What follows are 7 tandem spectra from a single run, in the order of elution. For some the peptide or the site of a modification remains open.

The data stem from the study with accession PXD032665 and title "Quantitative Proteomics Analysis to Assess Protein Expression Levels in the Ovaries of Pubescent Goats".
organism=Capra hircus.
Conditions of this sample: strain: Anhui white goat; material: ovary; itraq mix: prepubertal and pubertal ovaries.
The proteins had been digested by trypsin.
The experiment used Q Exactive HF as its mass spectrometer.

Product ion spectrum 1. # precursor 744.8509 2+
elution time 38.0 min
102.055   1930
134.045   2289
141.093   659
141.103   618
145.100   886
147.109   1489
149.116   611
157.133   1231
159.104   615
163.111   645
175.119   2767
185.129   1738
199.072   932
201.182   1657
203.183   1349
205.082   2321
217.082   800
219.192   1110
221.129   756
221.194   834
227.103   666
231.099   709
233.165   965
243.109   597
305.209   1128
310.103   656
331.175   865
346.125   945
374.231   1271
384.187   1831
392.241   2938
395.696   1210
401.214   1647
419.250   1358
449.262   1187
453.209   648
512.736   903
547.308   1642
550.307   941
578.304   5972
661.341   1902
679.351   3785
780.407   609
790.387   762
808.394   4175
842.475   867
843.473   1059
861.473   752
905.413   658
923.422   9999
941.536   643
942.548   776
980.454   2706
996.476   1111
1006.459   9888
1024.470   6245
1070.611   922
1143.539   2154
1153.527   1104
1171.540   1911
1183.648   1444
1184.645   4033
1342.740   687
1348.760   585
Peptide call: [+304.2054]-SGETEDTFIAD, 99%
Matched intensity: 61% | Backbone bonds with an ion: 10 of 10
Labelled peaks:
102.055 → Imm-E
134.045 → y1
157.133 → internal-IA-28
185.129 → internal-IA
199.072 → internal-DT-18
205.082 → y2
217.082 → internal-DT
305.209 → tag ion
346.125 → internal-TED
392.241 → b1
449.262 → b2
550.307 → a3
578.304 → b3
661.341 → b4-18
679.351 → b4
790.387 → b5-18
808.394 → b5
905.413 → b6-18
923.422 → b6
996.476 → a7
1006.459 → b7-18
1024.470 → b7
1143.539 → a8
1153.527 → b8-18
1171.540 → b8

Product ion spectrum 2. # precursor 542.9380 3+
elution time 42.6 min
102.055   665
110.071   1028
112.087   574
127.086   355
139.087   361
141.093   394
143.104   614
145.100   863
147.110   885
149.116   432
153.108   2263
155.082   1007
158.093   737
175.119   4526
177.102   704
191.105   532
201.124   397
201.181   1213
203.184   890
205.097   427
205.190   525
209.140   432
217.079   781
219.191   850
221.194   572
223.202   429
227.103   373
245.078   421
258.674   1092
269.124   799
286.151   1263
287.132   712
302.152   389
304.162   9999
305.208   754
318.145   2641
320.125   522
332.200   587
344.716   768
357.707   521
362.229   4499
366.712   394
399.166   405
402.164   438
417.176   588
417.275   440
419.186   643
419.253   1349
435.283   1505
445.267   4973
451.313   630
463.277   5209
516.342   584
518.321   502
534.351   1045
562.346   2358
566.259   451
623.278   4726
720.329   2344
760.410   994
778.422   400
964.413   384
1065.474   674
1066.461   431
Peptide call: [+304.2054]-GTVTD[-18.0106]FPGFDER, 55%; else [+304.2054]-GTVT[-18.0106]DFPGFDER, 10%
Labelled peaks, assuming the first:
102.055 → Imm-E
112.087 → Imm-R-17
127.086 → internal-PG-28
155.082 → internal-PG
158.093 → y1-17
175.119 → y1
177.102 → internal-GF-28
201.124 → internal-TV
205.097 → internal-GF
217.079 → internal-DE-28
245.078 → internal-DE
286.151 → y2-18
287.132 → y2-17
302.152 → internal-FPG
304.162 → y2
320.125 → internal-GFD
362.229 → b1
399.166 → internal-D[-18.0106]FPG
402.164 → y3-17
417.176 → internal-PGFD
419.186 → y3
435.283 → a2
445.267 → b2-18
463.277 → b2
534.351 → a3
562.346 → b3
566.259 → y4
623.278 → y5
720.329 → y6
760.410 → b5
964.413 → y8
1065.474 → y9

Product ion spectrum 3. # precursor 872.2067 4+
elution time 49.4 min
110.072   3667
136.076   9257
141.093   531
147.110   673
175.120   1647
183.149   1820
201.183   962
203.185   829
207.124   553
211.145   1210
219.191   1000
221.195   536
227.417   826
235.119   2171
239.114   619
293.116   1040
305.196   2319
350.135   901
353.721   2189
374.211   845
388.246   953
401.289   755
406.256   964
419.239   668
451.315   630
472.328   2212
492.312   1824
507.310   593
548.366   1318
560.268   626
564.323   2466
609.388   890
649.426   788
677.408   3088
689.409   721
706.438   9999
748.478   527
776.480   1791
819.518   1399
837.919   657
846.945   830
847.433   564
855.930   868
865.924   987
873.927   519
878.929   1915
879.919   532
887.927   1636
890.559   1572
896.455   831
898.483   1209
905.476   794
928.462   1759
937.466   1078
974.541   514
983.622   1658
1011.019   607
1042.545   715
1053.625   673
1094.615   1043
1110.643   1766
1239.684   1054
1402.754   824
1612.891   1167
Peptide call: [+304.2054]-TTGIVM[+15.9949]DSGDGVT[-18.0106]HTVPIYEGYALPHAILR, 25%; else [+304.2054]-TTGIVM[+15.9949]DSGDGVTHT[-18.0106]VPIYEGYALPHAILR, 25%; else [+304.2054]-TTGIVM[+15.9949]DS[-18.0106]GDGVTHTVPIYEGYALPHAILR, 15%; else [+304.2054]-TTGIVM[+15.9949]D[-18.0106]SGDGVTHTVPIYEGYALPHAILR, 10%
Labelled peaks, assuming the first:
110.072 → Imm-H
136.076 → Imm-Y
175.120 → y1
183.149 → internal-PI-28
207.124 → internal-PH-28
211.145 → internal-PI
235.119 → internal-PH
239.114 → internal-HT
293.116 → internal-YE
305.196 → y5^2
350.135 → internal-YEG
353.721 → y6^2
374.211 → internal-PIY
401.289 → y3
406.256 → b1
419.239 → internal-ALPH
472.328 → y4
507.310 → b2
564.323 → b3
609.388 → y5
677.408 → b4
689.409 → y6-17
706.438 → y6
776.480 → b5
819.518 → y7
878.929 → b15-18^2
887.927 → b15^2
890.559 → y8
898.483 → y16-17^2
928.462 → b16-18^2
937.466 → b16^2
1042.545 → b18^2
1053.625 → y9
1110.643 → y10
1239.684 → y11
1402.754 → y12
1612.891 → y14

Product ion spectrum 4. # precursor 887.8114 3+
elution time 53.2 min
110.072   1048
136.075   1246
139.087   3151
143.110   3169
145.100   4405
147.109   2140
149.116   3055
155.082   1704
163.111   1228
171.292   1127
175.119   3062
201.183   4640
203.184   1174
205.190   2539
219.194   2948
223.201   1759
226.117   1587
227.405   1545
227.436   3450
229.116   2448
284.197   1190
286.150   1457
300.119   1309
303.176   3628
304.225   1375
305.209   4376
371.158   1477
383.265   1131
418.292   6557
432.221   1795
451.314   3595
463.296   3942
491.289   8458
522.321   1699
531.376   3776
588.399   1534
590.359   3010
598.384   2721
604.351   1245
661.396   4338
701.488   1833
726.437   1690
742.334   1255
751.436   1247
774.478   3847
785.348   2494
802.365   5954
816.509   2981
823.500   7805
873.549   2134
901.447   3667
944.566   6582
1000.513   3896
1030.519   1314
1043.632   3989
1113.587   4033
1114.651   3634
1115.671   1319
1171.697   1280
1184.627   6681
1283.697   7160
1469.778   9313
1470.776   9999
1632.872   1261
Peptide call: [+304.2054]-IIGLDQVAGMSETAM[+15.9949]PGAFK[+304.2054] at M+1, 55%; else [+304.2054]-IIGLDQVAGM[+15.9949]SETAMPGAFK[+304.2054] at M+1, 40%
Labelled peaks, assuming the first:
226.117 → internal-PGA
284.197 → internal-IGL
305.209 → tag ion
418.292 → b1
451.314 → y1
531.376 → b2
588.399 → b3
598.384 → y2
701.488 → b4
726.437 → y4
816.509 → b5
823.500 → y5
944.566 → b6
1043.632 → b7
1114.651 → b8
1171.697 → b9

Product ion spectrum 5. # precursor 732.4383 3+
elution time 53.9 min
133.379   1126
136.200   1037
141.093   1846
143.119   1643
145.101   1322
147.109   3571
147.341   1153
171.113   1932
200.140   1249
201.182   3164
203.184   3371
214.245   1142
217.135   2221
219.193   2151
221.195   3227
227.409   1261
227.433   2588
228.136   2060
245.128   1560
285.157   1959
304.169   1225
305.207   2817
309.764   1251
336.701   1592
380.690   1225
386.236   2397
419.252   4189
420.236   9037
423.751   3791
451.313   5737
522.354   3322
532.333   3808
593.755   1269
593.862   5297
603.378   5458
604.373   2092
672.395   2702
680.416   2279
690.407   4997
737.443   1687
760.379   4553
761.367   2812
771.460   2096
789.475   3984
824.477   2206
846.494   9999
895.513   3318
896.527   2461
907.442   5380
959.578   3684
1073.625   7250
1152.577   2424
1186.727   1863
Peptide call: [+304.2054]-NLASVGLNLIASGGTAK[+304.2054] at M+1, 99%
Matched intensity: 48% | Backbone bonds with an ion: 14 of 16 | Protein: Bifunctional purine biosynthesis protein ATIC (ATIC, A0A452F6I8)
Labelled peaks:
143.119 → internal-GL-28
171.113 → internal-GL
200.140 → internal-LN-28
228.136 → internal-LN
285.157 → internal-GLN
419.252 → b1
451.313 → y1
522.354 → y2
532.333 → b2
603.378 → b3
672.395 → b4-18
680.416 → y4
690.407 → b4
737.443 → y5
771.460 → b5-18
789.475 → b5
824.477 → y6
846.494 → b6
895.513 → y7
959.578 → b7
1073.625 → b8

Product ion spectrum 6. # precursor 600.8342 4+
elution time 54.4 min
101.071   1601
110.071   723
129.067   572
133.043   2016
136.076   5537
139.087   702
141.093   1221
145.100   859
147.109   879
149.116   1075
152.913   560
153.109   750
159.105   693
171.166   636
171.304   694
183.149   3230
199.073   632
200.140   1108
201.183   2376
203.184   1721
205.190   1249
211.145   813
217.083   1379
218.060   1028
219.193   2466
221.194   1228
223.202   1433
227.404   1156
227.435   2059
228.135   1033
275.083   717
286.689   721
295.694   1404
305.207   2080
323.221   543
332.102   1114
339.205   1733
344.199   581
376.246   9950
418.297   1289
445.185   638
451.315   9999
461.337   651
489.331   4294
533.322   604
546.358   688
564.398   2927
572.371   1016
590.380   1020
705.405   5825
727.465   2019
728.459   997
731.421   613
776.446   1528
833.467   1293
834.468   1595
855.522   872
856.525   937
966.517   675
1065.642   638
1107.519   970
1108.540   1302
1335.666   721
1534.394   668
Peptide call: [+304.2054]-ALTDAGC[+57.0215]NLNPLQYIK[+304.2054] at M+1, 95%
Matched intensity: 64% | Backbone bonds with an ion: 12 of 15 | Protein: Sec1 family domain-containing protein 1 (SCFD1, A0A452FXC0)
Labelled peaks:
101.071 → Imm-Q
129.067 → internal-AG
133.043 → Imm-C(cam)
136.076 → Imm-Y
183.149 → internal-PL-28
200.140 → internal-NL-28
211.145 → internal-PL
217.083 → internal-TD
218.060 → internal-GC[+57.0215]
228.135 → internal-NL
332.102 → internal-GC[+57.0215]N
376.246 → b1
445.185 → internal-GC[+57.0215]NL
451.315 → y1
461.337 → a2
489.331 → b2
533.322 → y6^2
564.398 → y2
572.371 → b3-18
590.380 → b3
705.405 → b4
727.465 → y3
776.446 → b5
833.467 → b6
834.468 → b6 isotope
855.522 → y4
856.525 → y4 isotope
1065.642 → y6
1107.519 → b8

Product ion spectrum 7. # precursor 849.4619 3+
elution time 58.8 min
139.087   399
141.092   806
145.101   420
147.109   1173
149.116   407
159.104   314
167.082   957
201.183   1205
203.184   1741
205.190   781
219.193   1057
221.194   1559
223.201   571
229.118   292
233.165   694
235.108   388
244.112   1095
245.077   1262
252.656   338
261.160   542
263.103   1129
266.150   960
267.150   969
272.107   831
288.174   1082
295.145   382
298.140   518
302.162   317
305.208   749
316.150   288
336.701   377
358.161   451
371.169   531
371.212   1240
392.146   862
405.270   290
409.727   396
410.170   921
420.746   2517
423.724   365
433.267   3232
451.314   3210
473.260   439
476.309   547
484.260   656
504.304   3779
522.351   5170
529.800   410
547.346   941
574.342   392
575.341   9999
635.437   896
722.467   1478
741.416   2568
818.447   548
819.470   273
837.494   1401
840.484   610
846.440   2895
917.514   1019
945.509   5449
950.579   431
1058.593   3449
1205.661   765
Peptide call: [+304.2054]-QAAPC[+71.0371]VLFFDELDSIAK[+304.2054], 75%
Labelled peaks:
229.118 → internal-LD
233.165 → internal-LF-28
235.108 → internal-FD-28
244.112 → internal-PC[+71.0371]-28
245.077 → internal-DE
261.160 → internal-LF
263.103 → internal-FD
267.150 → internal-FF-28
272.107 → internal-PC[+71.0371]
295.145 → internal-FF
298.140 → internal-LDS-18
316.150 → internal-LDS
358.161 → internal-DEL
392.146 → internal-FDE
405.270 → a1
410.170 → internal-FFD
433.267 → b1
451.314 → y1
476.309 → a2
504.304 → b2
522.351 → y2
547.346 → a3
575.341 → b3
635.437 → y3
722.467 → y4
818.447 → a5
837.494 → y5
846.440 → b5
917.514 → a6
945.509 → b6
950.579 → y6
1058.593 → b7
1205.661 → b8